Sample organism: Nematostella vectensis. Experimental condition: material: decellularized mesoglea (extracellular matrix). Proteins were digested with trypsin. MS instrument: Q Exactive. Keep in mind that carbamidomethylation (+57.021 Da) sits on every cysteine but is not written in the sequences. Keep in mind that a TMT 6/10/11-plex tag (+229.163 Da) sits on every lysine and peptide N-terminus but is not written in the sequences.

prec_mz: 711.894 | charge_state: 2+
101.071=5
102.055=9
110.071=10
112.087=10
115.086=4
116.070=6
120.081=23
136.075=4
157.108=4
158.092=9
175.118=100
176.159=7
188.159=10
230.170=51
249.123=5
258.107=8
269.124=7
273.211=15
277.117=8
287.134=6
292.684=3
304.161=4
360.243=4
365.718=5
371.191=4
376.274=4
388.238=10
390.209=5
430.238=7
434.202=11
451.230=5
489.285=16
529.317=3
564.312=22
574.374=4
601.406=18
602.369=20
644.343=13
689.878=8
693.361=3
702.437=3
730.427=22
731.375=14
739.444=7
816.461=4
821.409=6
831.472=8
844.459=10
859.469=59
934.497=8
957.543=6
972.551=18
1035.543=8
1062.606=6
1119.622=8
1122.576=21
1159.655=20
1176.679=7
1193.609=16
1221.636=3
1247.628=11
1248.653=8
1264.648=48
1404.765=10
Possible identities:
1) ASTLQEIFER: 0.99
PTMs: only the fixed ones | Molecular formula: C60[13C]4H104N15[15N]O20 | Bonds covered: 9 of 9 | Source protein: EF-hand domain-containing protein (NEMVEDRAFT_v1g216927, A7SSV0) | Residues: 245-254
What each peak is: imm(Q) = 101.071, imm(E) = 102.055, imm(R-17) = 112.087, imm(F) = 120.081, y1-18 = 157.108, y1-17 = 158.092, y1 = 175.118, intact tag = 230.170, internal FE-28 = 249.123, internal QE = 258.107, a1 = 273.211, internal FE = 277.117, y2-17 = 287.134, y2 = 304.161, a2 = 360.243, internal LQE = 371.191, b2 = 388.238, y3-17 = 434.202, y3 = 451.230, b3 = 489.285, y4 = 564.312, a4 = 574.374, b4 = 602.369, y5 = 693.361, a5 = 702.437, b5 = 730.427, y6 = 821.409, a6 = 831.472, b6 = 859.469, y7 = 934.497, b7 = 972.551, y8 = 1035.543, b8 = 1119.622, y9 = 1122.576, b9 = 1248.653